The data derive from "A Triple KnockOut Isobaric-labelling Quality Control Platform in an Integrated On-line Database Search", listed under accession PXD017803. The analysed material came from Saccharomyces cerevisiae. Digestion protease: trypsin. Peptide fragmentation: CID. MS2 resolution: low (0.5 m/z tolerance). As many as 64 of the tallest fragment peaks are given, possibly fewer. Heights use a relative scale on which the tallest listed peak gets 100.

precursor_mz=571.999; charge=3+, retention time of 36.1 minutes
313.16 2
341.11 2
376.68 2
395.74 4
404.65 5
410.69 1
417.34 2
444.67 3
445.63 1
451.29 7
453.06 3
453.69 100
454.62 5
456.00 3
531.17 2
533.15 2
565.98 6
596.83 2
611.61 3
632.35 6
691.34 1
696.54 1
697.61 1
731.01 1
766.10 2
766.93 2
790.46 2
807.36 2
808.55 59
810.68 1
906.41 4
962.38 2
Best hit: [iTRAQ8plex]-LFGSVPGWDK[iTRAQ8plex]
Confidence in the match: very likely
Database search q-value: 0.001
Species: Saccharomyces cerevisiae
Residues the ladder does not order: L1-V5, P6-D9
Explained peaks:
y5^2+ or b6^2+	453.69
b5	808.55
y1	451.29
b9^2+	632.35
b5^2+	404.65
y5	906.41
b5-H2O^2+	395.74